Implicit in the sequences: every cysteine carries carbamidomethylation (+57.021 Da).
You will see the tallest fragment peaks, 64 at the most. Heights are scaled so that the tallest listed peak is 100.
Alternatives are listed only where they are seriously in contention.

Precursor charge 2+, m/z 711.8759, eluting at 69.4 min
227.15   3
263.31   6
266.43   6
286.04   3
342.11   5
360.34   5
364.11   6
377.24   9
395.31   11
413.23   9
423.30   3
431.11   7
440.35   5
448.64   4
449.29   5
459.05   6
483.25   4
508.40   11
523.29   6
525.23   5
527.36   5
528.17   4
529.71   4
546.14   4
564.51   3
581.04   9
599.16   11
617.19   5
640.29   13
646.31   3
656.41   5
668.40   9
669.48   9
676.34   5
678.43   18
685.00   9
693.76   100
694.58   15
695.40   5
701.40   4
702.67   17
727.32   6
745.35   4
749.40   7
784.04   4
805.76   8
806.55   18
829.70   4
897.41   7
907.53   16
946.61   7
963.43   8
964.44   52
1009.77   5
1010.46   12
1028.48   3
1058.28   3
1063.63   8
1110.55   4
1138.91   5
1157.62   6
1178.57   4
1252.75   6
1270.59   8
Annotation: 964.44 (y10); 678.43 (y6); 806.55 (y8); 702.67 (parent-18^2); 907.53 (y9); 1010.46 (b11-18); 599.16 (b6-18); 395.31 (y3); 508.40 (y4); 377.24 (y3-18); 581.04 (y12-18^2); 1270.59 (b13); 1063.63 (y11); 897.41 (b10-18); 431.11 (a4); 749.40 (y7); 946.61 (y10-18); 1157.62 (b12); 727.32 (b8-18); 459.05 (b4); 617.19 (b6); 342.11 (b3-18); 1178.57 (y12); 745.35 (b8); 646.31 (a7); 227.15 (b2-18); 1028.48 (b11)
Assignment: EDDVGTGAGLLEIK(+6)
Posterior probability: 0.99
Elemental formula: C54[13C]6H101N15O24
Theoretical neutral mass: 1421.7345 Da
Precursor error: +1.9 ppm
Source protein: T-complex protein 1 subunit gamma (Cct3, P80318)
Measured neutral mass: 1421.737 Da

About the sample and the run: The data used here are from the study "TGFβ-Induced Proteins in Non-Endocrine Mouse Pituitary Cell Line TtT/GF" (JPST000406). The material is from Mus musculus. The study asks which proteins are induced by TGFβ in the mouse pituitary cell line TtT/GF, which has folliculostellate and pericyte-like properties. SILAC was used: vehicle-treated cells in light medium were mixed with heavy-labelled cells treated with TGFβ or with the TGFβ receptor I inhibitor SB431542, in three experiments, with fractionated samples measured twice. Sample conditions: strain: TtT/GF; material: cultured cells; silac mix: vehicle (light) and SB431542 TGFβ receptor I inhibitor (heavy); fraction: fraction 1. Digestion enzyme: trypsin. Run on LTQ Orbitrap. Fragment m/z values are accurate only to about 0.5.